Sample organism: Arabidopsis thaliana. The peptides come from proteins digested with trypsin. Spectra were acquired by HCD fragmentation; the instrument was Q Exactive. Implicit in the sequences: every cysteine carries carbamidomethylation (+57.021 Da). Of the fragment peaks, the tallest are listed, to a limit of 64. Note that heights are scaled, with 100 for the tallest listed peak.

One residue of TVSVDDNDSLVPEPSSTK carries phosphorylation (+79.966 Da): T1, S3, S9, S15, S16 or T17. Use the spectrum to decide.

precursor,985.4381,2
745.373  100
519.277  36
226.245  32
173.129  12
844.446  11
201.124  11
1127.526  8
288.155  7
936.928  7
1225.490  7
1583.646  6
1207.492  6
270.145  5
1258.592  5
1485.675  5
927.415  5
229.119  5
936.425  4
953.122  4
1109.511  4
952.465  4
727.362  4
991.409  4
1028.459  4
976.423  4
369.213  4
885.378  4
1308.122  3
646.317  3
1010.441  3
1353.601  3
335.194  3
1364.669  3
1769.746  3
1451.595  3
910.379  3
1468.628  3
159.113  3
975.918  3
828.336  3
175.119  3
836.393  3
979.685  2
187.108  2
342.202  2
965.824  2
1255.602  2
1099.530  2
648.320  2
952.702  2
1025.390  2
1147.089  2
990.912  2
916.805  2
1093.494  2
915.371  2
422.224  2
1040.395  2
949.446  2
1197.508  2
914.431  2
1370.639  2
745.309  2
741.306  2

Compatible with b3 at 288.155, y13 at 1468.628 and y14 at 1583.646: S9. Not compatible: S3. The fragment evidence, y5 at 519.277, y7 at 745.373 and y8 at 844.446, agrees with S9 but not with S15. The fragment evidence, y5 at 519.277, y7 at 745.373 and y8 at 844.446, agrees with S9 but not with S16. It sits on S9: TVSVDDNDS[+79.9663]LVPEPSSTK.

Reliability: 99%
Peak assignments:
m/z 159.113: internal-VS-CO
m/z 173.129: a2
m/z 187.108: internal-VS
m/z 201.124: b2
m/z 270.145: b3-H2O
m/z 288.155: b3
m/z 335.194: y3
m/z 369.213: b4-H2O
m/z 422.224: y4
m/z 519.277: y5
m/z 648.320: y6
m/z 727.362: y7-H2O
m/z 745.373: y7
m/z 828.336: b8-H2O
m/z 836.393: y16-H3PO4(2+)
m/z 844.446: y8
m/z 885.378: y16(2+)
m/z 915.371: b9-H3PO4
m/z 976.423: parent-H2O(2+)
m/z 1028.459: b10-H3PO4
m/z 1127.526: b11-H3PO4
m/z 1197.508: a11
m/z 1207.492: b11-H2O
m/z 1225.490: b11
m/z 1353.601: y12
m/z 1370.639: y13-H3PO4
m/z 1451.595: b13
m/z 1468.628: y13
m/z 1485.675: y14-H3PO4
m/z 1583.646: y14
m/z 1769.746: y16